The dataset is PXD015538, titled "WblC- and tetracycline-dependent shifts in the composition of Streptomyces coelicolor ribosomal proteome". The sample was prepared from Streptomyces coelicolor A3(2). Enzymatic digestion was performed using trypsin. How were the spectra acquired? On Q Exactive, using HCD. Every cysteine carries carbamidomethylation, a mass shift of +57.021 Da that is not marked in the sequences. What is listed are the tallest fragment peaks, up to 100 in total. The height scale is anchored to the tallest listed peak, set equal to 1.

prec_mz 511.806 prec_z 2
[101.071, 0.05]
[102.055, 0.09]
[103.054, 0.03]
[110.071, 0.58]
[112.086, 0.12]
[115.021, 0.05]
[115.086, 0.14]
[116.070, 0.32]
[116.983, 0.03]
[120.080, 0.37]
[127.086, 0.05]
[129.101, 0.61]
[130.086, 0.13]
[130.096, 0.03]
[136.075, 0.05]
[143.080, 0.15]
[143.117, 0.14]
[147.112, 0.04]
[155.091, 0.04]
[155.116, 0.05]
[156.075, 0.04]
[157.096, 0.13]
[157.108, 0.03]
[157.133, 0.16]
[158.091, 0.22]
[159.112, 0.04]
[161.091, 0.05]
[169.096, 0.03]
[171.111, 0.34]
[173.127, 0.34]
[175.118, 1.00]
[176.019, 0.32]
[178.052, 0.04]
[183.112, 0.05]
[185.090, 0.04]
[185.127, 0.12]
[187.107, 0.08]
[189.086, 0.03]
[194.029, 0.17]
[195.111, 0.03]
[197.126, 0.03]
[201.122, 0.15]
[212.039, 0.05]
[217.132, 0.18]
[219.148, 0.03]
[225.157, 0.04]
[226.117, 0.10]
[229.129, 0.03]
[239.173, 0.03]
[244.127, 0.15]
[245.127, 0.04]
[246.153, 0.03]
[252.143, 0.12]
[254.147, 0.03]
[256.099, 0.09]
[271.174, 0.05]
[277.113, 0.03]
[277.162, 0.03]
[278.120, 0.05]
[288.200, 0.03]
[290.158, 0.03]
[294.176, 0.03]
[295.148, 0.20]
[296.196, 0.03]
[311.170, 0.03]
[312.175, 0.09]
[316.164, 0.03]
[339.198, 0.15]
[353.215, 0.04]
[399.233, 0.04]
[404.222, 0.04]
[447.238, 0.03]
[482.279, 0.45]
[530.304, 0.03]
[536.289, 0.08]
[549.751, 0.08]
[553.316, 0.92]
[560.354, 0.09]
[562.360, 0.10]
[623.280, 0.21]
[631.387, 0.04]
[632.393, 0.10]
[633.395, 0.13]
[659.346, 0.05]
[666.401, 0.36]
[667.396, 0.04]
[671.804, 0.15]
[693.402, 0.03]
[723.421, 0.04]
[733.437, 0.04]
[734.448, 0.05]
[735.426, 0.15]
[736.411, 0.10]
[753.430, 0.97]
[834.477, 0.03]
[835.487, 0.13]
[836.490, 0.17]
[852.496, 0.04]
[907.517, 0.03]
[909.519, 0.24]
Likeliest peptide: LGVSIAGLHR
Conf.: high
Could also be: none
Modified residues: none
Monoisotopic mass: 1021.6033 Da
Intensity explained: 62%
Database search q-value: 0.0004
Protein match: Uncharacterized protein (SCO1123, Q9EX03)
Position in protein: 69-78
Stretches of unproven order: G7-L8
Fragment annotation: y1 at 175.118 | y7 at 753.430 | y5 at 553.316 | int. GV-CO at 129.101 | Imm-H at 110.071 | y4 at 482.279 | y6 at 666.401 | b2 at 171.111 | int. SI-CO at 173.127 | y9 at 909.519 | y1-NH3 at 158.091 | y2-NH3 at 295.148 | int. IA-CO at 157.133 | int. GVS at 244.127 | b4-H2O at 339.198 | int. SI at 201.122 | y7-H2O at 735.426 | a2 at 143.117 | int. GV at 157.096 | int. IA at 185.127 | Imm-R-NH3 at 112.086 | y7-NH3 at 736.411 | int. GVS-H2O at 226.117 | y2 at 312.175 | y5-NH3 at 536.289 | int. VS at 187.107 | int. SI-H2O at 183.112 | y8 at 852.496 | int. VS-CO at 159.112 | int. VS-H2O at 169.096 | y5(2+) at 277.162 | y1-H2O at 157.108